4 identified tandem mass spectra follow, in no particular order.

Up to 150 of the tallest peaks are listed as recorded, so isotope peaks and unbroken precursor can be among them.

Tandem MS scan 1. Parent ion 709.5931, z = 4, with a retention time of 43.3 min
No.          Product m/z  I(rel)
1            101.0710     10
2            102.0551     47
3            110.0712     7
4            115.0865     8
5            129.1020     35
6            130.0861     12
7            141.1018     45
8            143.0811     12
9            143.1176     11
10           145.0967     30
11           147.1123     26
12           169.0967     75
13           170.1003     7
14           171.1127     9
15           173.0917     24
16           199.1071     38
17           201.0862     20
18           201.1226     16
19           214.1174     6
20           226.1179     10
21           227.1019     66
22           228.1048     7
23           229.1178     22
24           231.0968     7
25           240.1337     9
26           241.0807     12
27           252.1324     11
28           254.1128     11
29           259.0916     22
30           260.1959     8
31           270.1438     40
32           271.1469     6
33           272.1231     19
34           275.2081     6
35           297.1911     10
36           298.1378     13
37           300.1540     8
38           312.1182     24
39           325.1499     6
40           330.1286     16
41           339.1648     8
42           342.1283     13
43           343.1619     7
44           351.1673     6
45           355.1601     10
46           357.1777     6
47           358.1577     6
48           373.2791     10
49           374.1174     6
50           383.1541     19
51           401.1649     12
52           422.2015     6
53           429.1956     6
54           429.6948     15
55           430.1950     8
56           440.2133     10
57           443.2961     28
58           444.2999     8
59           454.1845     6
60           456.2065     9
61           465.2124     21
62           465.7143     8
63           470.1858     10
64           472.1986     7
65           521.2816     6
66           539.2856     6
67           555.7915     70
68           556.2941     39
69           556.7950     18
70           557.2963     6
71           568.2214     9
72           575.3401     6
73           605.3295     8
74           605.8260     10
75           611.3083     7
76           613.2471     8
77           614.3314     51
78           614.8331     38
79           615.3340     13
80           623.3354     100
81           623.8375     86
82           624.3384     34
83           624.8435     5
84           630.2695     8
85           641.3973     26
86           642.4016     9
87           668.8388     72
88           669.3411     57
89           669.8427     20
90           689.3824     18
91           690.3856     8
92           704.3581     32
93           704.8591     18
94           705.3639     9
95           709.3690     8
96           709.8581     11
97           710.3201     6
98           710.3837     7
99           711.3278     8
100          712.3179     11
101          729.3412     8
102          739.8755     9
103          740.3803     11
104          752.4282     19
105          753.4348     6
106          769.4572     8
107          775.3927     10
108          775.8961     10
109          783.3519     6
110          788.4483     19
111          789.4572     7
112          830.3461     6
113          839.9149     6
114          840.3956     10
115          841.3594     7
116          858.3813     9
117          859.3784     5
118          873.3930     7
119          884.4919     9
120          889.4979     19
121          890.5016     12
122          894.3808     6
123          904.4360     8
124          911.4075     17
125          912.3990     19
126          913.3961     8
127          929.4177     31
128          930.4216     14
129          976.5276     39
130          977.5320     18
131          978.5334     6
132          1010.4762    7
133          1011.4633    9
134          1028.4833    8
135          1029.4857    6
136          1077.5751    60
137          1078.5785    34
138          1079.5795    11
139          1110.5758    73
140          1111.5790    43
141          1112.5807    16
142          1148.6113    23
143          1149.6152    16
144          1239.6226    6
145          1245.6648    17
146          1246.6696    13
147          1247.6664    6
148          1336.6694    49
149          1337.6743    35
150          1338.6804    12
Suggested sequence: QKDEEVEAVEEAAAPEPEDQPTPAKK
Assignment confidence: very strong, 99%
Chemical formula: C120H191N31O48; Intensity explained: 51%; Backbone bonds with an ion: 17 of 25; Order not fixed by the main ion series: Q1-E5, P17-D19, P21-T22, P23-A24
Assigned peaks: 101.0710 = a1, 102.0551 = imm E, 129.1020 = y1-H2O, 130.0861 = y1-NH3, 147.1123 = y1, 214.1174 = int AAA, 240.1337 = b2-NH3, 252.1324 = int TPA-H2O, 254.1128 = int EAA-H2O, 270.1438 = int TPA, 271.1469 = int TPA iso1, 272.1231 = int EAA, 275.2081 = y2, 297.1911 = int PAK, 298.1378 = int APE, 300.1540 = int VEA, 312.1182 = int EEA-H2O, 330.1286 = int EEA, 342.1283 = int PED, 343.1619 = int EAAA, 355.1601 = b3-NH3, 358.1577 = int EEV, 374.1174 = int DEE, 401.1649 = int EEAA, 429.1956 = int EVEA, 429.6948 = b7^2, 430.1950 = b7^2 iso1, 443.2961 = y4, 444.2999 = y4 iso1, 456.2065 = b8-H2O^2, 465.2124 = b8^2, 465.7143 = b8^2 iso1, 470.1858 = int PEDQ, 555.7915 = y10^2, 556.2941 = y10^2 iso1, 556.7950 = y10^2 iso2, 557.2963 = y10^2 iso3, 568.2214 = int PEPED, 611.3083 = y11-H2O^2, 613.2471 = b5-NH3, 630.2695 = b5, 641.3973 = y6, 642.4016 = y6 iso1, 668.8388 = y12^2, 669.3411 = y12^2 iso1, 669.8427 = y12^2 iso2, 704.3581 = y13^2, 704.8591 = y13^2 iso1, 705.3639 = y13^2 iso2, 711.3278 = b6-H2O, 712.3179 = b6-NH3, 729.3412 = b6, 739.8755 = y14^2, 740.3803 = y14^2 iso1, 752.4282 = y7-NH3, 753.4348 = y7-NH3 iso1, 769.4572 = y7, 775.3927 = y15^2, 775.8961 = y15^2 iso1, 839.9149 = y16^2, 841.3594 = b7-NH3, 858.3813 = b7, 859.3784 = b7 iso1, 904.4360 = y17^2, 911.4075 = b8-H2O, 912.3990 = b8-NH3, 913.3961 = b8-NH3 iso1, 929.4177 = b8, 930.4216 = b8 iso1, 1010.4762 = b9-H2O, 1011.4633 = b9-NH3, 1028.4833 = b9, 1029.4857 = b9 iso1, 1110.5758 = y10, 1111.5790 = y10 iso1, 1112.5807 = y10 iso2, 1239.6226 = y11, 1336.6694 = y12, 1337.6743 = y12 iso1, 1338.6804 = y12 iso2

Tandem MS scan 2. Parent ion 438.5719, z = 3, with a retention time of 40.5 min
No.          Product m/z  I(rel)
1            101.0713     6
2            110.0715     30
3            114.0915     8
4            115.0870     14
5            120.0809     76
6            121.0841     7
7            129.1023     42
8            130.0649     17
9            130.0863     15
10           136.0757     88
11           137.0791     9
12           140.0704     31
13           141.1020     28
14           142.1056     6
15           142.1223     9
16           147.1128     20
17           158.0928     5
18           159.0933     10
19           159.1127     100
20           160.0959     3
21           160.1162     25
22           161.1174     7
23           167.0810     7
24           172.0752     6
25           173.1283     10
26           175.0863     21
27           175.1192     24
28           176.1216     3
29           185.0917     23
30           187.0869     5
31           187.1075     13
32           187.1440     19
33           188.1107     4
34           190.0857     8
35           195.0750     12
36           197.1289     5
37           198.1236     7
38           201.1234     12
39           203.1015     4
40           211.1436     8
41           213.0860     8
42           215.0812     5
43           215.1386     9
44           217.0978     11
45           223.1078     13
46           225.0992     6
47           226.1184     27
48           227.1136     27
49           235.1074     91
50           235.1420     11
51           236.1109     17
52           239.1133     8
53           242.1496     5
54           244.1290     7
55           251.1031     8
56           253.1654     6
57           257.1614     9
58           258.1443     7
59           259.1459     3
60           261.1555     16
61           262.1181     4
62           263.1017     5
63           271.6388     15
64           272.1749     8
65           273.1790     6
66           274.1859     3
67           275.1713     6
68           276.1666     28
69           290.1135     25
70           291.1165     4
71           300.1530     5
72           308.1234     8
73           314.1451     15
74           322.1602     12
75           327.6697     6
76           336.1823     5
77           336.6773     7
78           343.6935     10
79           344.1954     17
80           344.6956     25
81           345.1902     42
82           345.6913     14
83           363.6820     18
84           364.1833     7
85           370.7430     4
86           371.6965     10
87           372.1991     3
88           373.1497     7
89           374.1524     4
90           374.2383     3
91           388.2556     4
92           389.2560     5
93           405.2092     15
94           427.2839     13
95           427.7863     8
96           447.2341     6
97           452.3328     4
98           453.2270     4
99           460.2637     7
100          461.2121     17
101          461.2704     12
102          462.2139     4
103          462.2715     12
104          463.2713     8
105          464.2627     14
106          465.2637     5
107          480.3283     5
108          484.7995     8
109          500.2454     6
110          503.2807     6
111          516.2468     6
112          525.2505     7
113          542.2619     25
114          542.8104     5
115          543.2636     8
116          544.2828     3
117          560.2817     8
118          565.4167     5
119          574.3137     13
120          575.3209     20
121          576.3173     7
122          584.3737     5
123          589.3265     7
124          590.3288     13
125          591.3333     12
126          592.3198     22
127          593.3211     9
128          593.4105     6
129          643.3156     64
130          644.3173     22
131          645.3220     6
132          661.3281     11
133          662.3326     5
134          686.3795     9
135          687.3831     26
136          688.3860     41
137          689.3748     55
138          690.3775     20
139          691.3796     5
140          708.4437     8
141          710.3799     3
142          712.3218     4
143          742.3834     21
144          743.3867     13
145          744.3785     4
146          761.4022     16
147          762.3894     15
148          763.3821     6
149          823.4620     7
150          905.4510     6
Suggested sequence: ETDDLRPLINK
Assignment confidence: strong, 90%
Chemical formula: C56H96N16O20; Intensity explained: 8%; Backbone bonds with an ion: 7 of 10; Order not fixed by the main ion series: E1-D3, P7-L8
Assigned peaks: 129.1023 = y1-H2O, 130.0863 = y1-NH3, 147.1128 = y1, 203.1015 = a2, 213.0860 = b2-H2O, 244.1290 = y2-NH3, 261.1555 = y2, 370.7430 = y6^2, 374.2383 = y3, 427.2839 = y7^2, 427.7863 = y7^2 iso1, 484.7995 = y8^2, 584.3737 = y5, 712.3218 = b6-H2O

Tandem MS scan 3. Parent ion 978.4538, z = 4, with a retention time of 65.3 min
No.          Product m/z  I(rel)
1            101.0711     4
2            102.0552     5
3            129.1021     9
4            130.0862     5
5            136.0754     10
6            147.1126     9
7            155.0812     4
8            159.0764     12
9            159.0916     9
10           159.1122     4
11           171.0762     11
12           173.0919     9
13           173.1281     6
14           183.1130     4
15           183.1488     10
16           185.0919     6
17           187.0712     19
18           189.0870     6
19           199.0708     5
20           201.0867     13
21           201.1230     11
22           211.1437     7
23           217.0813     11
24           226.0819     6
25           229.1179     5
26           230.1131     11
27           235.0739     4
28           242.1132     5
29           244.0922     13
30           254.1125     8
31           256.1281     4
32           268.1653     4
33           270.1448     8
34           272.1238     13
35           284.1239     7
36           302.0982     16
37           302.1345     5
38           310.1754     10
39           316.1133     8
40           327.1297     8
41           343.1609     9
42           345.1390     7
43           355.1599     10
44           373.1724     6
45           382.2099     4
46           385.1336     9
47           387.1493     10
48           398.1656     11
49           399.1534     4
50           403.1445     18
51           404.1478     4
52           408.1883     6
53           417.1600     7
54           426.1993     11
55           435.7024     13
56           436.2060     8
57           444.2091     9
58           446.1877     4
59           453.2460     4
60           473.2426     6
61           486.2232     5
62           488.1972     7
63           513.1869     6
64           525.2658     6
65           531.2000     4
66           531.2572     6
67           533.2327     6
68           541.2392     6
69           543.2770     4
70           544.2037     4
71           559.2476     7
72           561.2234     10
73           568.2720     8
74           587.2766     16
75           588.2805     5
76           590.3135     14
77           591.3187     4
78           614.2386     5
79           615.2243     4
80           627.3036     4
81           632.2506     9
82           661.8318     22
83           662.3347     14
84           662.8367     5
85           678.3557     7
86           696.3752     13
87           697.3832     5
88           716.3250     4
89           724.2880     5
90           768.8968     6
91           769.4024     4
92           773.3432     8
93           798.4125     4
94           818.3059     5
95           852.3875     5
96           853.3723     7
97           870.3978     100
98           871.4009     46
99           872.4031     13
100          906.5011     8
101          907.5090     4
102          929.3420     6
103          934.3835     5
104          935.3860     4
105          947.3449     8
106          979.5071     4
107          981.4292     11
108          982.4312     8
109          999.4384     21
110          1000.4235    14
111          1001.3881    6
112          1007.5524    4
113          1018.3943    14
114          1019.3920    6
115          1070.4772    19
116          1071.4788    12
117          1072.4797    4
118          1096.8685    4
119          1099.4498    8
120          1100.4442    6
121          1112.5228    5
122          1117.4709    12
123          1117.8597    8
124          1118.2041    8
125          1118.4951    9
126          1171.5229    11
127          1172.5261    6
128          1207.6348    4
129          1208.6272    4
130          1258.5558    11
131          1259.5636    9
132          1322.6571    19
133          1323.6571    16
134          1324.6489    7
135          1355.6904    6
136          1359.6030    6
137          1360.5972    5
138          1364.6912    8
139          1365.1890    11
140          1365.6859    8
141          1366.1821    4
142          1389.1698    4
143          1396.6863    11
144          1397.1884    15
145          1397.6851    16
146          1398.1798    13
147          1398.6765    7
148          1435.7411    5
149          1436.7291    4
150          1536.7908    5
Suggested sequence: DADTQTDAEAVPLGNADKPITAEDLTSTAEPGENYYK
Assignment confidence: very strong, 99%
Chemical formula: C166H256N42O67; Intensity explained: 60%; Backbone bonds with an ion: 19 of 36; Order not fixed by the main ion series: D1-A2, D7-A10, P12-L25
Assigned peaks: 101.0711 = imm Q, 102.0552 = imm E, 129.1021 = y1-H2O, 130.0862 = y1-NH3, 136.0754 = imm Y, 147.1126 = y1, 155.0812 = int PG, 159.0764 = a2, 171.0762 = int TS-H2O, 173.0919 = int TA, 183.1488 = int PL-CO, 187.0712 = b2, 189.0870 = int TS, 199.0708 = int DT-H2O, 201.0867 = int AE, 201.1230 = int DL-CO, 211.1437 = int PL, 217.0813 = int DT, 226.0819 = int EN-H2O, 229.1179 = int DL, 230.1131 = int TQ, 244.0922 = int EN, 254.1125 = int AEA-H2O, 268.1653 = int AVP, 272.1238 = int AEA, 284.1239 = int EPG, 302.0982 = b3, 302.1345 = int TAE, 310.1754 = y2, 316.1133 = int DAE, 327.1297 = int DTQ-H2O, 345.1390 = int DTQ, 355.1599 = int AEPG, 382.2099 = int PLGN, 385.1336 = b4-H2O, 387.1493 = int DAEA, 398.1656 = int PGEN, 403.1445 = b4, 404.1478 = b4 iso1, 417.1600 = int TDAE, 435.7024 = y7^2, 436.2060 = y7^2 iso1, 446.1877 = int DTQT, 453.2460 = int PLGNA, 473.2426 = y3, 531.2000 = b5, 568.2720 = int PLGNAD, 587.2766 = y4, 588.2805 = y4 iso1, 614.2386 = b6-H2O, 615.2243 = b6-NH3, 632.2506 = b6, 716.3250 = y5, 724.2880 = int PGENYY, 773.3432 = y6, 852.3875 = y7-H2O, 853.3723 = y7-NH3, 870.3978 = y7, 871.4009 = y7 iso1, 872.4031 = y7 iso2, 929.3420 = b9-H2O, 981.4292 = y8-H2O, 982.4312 = y8-H2O iso1, 999.4384 = y8, 1018.3943 = b10, 1019.3920 = b10 iso1, 1070.4772 = y9, 1071.4788 = y9 iso1, 1072.4797 = y9 iso2, 1099.4498 = b11-H2O, 1100.4442 = b11-H2O iso1, 1117.4709 = b11, 1171.5229 = y10, 1172.5261 = y10 iso1, 1258.5558 = y11, 1259.5636 = y11 iso1, 1359.6030 = y12, 1360.5972 = y12 iso1

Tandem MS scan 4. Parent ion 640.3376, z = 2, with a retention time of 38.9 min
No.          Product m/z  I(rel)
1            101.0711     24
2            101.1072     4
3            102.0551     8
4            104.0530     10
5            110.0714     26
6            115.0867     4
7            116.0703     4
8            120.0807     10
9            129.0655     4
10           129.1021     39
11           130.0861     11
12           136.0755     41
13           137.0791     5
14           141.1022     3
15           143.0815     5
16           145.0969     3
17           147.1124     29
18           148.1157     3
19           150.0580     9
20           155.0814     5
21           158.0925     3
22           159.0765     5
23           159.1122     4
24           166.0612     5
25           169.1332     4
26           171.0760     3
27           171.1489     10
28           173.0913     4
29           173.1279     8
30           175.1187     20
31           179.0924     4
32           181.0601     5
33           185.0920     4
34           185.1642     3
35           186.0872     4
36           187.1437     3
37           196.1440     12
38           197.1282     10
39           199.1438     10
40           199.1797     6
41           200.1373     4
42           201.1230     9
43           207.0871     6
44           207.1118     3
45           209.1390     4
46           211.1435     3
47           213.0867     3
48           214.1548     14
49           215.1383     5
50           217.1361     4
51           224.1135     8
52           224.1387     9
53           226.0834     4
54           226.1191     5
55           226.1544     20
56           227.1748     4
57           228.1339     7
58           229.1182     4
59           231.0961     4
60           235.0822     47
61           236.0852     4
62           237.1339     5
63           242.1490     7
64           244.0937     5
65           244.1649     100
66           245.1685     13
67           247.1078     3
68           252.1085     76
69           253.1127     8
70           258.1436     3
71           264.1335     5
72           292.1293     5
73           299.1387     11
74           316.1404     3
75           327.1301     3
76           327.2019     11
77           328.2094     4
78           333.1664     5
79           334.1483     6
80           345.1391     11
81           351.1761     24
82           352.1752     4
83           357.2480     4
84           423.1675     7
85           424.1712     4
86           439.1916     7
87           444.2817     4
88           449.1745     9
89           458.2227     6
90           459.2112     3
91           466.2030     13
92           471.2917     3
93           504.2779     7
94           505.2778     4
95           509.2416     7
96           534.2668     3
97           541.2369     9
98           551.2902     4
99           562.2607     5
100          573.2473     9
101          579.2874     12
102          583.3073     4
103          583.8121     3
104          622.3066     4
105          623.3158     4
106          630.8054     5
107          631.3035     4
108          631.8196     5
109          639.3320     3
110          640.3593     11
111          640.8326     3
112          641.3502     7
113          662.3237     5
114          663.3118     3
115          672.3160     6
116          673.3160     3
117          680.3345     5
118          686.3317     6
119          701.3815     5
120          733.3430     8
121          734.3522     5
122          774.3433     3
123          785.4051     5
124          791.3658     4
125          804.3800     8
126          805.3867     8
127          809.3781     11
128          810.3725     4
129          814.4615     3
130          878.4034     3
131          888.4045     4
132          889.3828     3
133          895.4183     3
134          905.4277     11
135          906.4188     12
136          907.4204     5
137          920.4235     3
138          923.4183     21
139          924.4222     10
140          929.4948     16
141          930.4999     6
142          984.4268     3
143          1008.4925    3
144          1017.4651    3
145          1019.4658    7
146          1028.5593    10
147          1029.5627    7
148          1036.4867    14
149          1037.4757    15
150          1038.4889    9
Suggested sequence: NHVDITENIPK
Assignment confidence: very strong, 99%
Chemical formula: C55H90N16O19; Intensity explained: 54%; Backbone bonds with an ion: 10 of 10; Order not fixed by the main ion series: none
Assigned peaks: 101.1072 = imm K, 102.0551 = imm E, 110.0714 = imm H, 129.1021 = y1-H2O, 130.0861 = y1-NH3, 147.1124 = y1, 148.1157 = y1 iso1, 187.1437 = int IT-CO, 197.1282 = int IT-H2O, 200.1373 = int NI-CO, 201.1230 = int DI-CO, 209.1390 = int HV-CO, 211.1435 = int IP, 213.0867 = int TE-H2O, 215.1383 = int IT, 224.1135 = a2, 226.0834 = int EN-H2O, 226.1544 = y2-H2O, 228.1339 = int NI, 229.1182 = int DI, 231.0961 = int TE, 235.0822 = b2-NH3, 236.0852 = b2-NH3 iso1, 237.1339 = int HV, 244.0937 = int EN, 244.1649 = y2, 245.1685 = y2 iso1, 252.1085 = b2, 253.1127 = b2 iso1, 327.1301 = int TEN-H2O, 333.1664 = b3-H2O, 334.1483 = b3-NH3, 345.1391 = int TEN, 351.1761 = b3, 357.2480 = y3, 449.1745 = b4-NH3, 458.2227 = int ITEN, 466.2030 = b4, 471.2917 = y4, 551.2902 = a5, 562.2607 = b5-NH3, 579.2874 = b5, 583.3073 = y10^2, 583.8121 = y10^2 iso1, 631.8196 = precursor-NH3^2, 662.3237 = b6-H2O, 663.3118 = b6-NH3, 680.3345 = b6, 701.3815 = y6, 791.3658 = b7-H2O, 809.3781 = b7, 814.4615 = y7, 895.4183 = a8, 923.4183 = b8, 924.4222 = b8 iso1, 929.4948 = y8, 930.4999 = y8 iso1, 1028.5593 = y9, 1029.5627 = y9 iso1

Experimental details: Taxon: Drosophila melanogaster. Protease used: trypsin. Note that the data were acquired on Q Exactive with HCD fragmentation.